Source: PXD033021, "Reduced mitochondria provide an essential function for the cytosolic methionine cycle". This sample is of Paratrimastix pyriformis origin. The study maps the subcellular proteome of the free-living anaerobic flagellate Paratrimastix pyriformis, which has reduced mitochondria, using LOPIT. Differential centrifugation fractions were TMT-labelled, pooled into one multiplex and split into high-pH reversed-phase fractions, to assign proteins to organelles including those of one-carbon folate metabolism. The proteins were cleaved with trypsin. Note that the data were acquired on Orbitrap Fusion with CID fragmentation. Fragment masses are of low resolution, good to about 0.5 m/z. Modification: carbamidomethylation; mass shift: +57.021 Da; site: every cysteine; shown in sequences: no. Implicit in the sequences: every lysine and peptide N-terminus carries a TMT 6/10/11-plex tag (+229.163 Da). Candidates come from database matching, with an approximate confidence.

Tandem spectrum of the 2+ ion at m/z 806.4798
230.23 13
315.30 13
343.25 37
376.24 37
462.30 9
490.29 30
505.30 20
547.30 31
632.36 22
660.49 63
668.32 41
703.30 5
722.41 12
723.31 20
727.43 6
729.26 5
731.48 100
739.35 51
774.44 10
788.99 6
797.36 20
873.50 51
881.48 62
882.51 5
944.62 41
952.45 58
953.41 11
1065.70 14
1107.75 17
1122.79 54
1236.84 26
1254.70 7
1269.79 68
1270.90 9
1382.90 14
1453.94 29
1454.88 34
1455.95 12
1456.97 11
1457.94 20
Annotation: y_1 = 376.24 | y_2 = 505.30 | y_3 = 668.32 | y_4 = 739.35 | y_6 = 881.48 | y_7 = 952.45 | y_8 = 1065.70 | y_9 = 1122.79 | y_10 = 1269.79 | b_1 = 343.25 | b_2 = 490.29 | b_3 = 547.30 | b_4 = 660.49 | b_5 = 731.48 | b_7 = 873.50 | b_8 = 944.62 | b_9 = 1107.75 | b_10 = 1236.84 | y_4-NH3 = 722.41 | a_1 = 315.30 | a_2 = 462.30 | a_4 = 632.36 | a_5 = 703.30 | a_6 = 774.44 | prec-H2O^2 = 797.36 | y_6+i = 882.51 | y_7+i = 953.41 | y_10+i = 1270.90
Candidate: LFGLAAAAYEK (confident, 99%)
Theoretical neutral mass: 1610.9438 Da
Intensity explained: 84%
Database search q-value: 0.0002
Protein match: Alpha-soluble NSF attachment protein (PAPYR_4886, A0ABQ8UKZ0)
Position in protein: 45-55
Precursor neutral mass: 1610.945 Da